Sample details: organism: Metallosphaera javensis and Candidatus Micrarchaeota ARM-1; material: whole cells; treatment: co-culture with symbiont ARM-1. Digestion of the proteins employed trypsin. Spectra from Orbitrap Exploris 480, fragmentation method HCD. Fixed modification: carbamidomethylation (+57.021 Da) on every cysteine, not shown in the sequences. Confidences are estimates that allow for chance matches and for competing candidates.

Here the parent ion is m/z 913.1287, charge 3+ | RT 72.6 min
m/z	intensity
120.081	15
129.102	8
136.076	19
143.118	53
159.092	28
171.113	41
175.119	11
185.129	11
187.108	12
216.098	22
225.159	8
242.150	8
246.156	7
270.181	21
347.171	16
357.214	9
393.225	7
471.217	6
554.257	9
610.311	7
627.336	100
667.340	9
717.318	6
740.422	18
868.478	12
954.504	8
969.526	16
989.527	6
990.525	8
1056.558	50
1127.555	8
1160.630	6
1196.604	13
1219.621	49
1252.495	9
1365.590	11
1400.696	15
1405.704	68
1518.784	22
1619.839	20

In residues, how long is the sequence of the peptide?
Number of residues: 24.

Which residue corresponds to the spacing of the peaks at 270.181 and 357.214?
Measured gap 87.033 versus residue mass 87.032: a match to serine (S).

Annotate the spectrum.
175.119 y1, 246.156 y2, 393.225 y3, 627.336 y5, 740.422 y6, 868.478 y7, 969.526 y8, 1056.558 y9, 1219.621 y10, 610.311 y10++, 1405.704 y11, 1619.839 y13, 171.113 b2, 270.181 b3, 357.214 b4, 143.118 a2, 187.108 internal VS, 216.098 internal SQ, 242.150 internal QI, 120.081 immonium F, 136.076 immonium Y, 159.092 immonium W

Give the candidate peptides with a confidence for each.
GIVSQYDGANLTIWYSTQIPHFAR (near certain)

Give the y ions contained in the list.
y1, y2, y3, y5, y6, y7, y8, y9, y10, y11 and y13.